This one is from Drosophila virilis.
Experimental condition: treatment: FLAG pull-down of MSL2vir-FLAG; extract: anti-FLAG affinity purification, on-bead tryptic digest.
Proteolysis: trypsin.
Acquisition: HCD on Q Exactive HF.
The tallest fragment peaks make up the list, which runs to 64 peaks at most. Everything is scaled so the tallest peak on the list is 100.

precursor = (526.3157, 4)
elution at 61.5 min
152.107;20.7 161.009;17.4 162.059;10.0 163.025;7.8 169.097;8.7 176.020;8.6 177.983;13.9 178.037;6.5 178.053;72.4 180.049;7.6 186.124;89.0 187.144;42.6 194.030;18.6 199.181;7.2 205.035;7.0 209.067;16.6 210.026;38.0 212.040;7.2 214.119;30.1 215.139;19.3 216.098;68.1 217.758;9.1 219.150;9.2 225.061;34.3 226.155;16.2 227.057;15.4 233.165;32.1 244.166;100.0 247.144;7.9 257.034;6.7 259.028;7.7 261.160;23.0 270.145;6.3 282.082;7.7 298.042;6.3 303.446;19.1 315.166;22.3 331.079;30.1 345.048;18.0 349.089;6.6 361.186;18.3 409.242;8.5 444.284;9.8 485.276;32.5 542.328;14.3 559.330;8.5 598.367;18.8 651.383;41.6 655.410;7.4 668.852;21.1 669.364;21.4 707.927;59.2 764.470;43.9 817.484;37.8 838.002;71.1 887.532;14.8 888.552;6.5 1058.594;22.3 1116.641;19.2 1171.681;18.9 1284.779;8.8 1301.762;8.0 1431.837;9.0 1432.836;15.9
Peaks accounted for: {"244.166": "y2", "444.284": "y4", "817.484": "y7", "409.242": "y7^2", "1116.641": "y10", "1301.762": "y12", "651.383": "y12^2", "707.927": "y13^2", "764.470": "y14^2", "838.002": "y15^2", "887.532": "y16^2", "215.139": "b2", "226.155": "y2-H2O", "187.144": "a2", "315.166": "int. TNV", "361.186": "int. NVF"}
Peptide call: LTNVFIIGKGNKPYISLPK
Estimated probability: 0.99
Alternative assignments: none in contention
Mods: none; Chemical formula: C100H164N24O25; Mass error: +1.8 ppm; Explained intensity: 37%; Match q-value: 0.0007; Precursor neutral mass: 2101.234 Da